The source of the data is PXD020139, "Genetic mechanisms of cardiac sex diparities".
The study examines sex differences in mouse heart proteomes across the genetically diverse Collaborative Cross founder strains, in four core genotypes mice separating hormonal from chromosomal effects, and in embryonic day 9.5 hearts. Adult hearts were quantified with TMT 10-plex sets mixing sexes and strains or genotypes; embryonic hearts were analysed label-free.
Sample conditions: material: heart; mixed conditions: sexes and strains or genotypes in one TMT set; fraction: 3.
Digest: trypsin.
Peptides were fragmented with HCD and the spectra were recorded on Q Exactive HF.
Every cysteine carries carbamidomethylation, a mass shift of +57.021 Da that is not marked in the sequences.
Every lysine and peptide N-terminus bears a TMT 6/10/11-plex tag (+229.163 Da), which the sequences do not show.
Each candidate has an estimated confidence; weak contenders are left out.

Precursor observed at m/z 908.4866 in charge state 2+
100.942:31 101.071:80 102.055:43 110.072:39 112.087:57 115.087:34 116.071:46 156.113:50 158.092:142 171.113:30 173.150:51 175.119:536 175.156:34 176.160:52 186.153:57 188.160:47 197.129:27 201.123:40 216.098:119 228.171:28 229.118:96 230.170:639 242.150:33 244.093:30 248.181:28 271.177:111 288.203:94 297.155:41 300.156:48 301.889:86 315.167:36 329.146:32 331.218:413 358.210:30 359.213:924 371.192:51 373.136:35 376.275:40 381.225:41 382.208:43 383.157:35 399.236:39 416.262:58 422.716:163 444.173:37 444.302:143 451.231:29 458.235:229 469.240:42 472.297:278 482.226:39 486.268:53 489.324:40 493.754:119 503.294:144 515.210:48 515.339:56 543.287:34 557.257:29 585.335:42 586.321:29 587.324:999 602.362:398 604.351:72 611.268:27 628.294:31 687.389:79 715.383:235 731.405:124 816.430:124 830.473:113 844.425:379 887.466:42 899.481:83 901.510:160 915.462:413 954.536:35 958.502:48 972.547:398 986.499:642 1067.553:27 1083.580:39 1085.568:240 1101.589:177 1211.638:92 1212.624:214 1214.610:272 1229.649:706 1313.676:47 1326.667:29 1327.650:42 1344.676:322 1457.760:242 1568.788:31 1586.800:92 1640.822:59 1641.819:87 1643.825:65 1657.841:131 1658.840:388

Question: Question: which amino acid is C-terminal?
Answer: Arginine, symbol R.

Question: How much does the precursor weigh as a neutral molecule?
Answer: Multiplying (m/z − 1.00728) by 2 gives a neutral mass of 1814.959 Da.

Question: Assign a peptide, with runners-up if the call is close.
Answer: EIDQEAAVEVSQLR [99%]

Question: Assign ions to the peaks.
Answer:
101.071 → Q immonium
102.055 → E immonium
112.087 → R-NH3 immonium
158.092 → y1-NH3
171.113 → internal AV
175.119 → y1
201.123 → internal ID-CO
216.098 → internal SQ
229.118 → internal ID
230.170 → cleaved tag
242.150 → internal QL
244.093 → internal DQ
271.177 → y2-NH3
288.203 → y2
297.155 → internal VSQ-H2O
300.156 → internal AVE
315.167 → internal VSQ
329.146 → internal QEA
331.218 → a1
359.213 → b1
371.192 → internal EAAV
373.136 → internal DQE
399.236 → y3-NH3
416.262 → y3
444.173 → internal DQEA
444.302 → a2
472.297 → b2
486.268 → y4-NH3
503.294 → y4
585.335 → y5-NH3
587.324 → b3
602.362 → y5
687.389 → a4
715.383 → b4
731.405 → y6
816.430 → a5
830.473 → y7
844.425 → b5
887.466 → a6
899.481 → prec-H2O²⁺
901.510 → y8
915.462 → b6
954.536 → y9-H2O
958.502 → a7
972.547 → y9
986.499 → b7
1067.553 → b8-H2O
1083.580 → y10-H2O
1085.568 → b8
1101.589 → y10
1211.638 → y11-H2O
1212.624 → y11-NH3
1214.610 → b9
1229.649 → y11
1313.676 → b10
1326.667 → y12-H2O
1327.650 → y12-NH3
1344.676 → y12
1457.760 → y13

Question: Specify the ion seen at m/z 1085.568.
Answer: m/z 1085.568 is identified as b8, representing the first 8 residues (EIDQEAAV), charge 1+.

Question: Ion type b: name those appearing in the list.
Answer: b1, b2, b3, b4, b5, b6, b7, b8, b9 and b10.

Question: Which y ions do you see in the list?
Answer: y1, y2, y3, y4, y5, y6, y7, y8, y9, y10, y11, y12 and y13.

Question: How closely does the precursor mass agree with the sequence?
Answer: The m/z calculates to 908.4861, so the error is +0.5 ppm.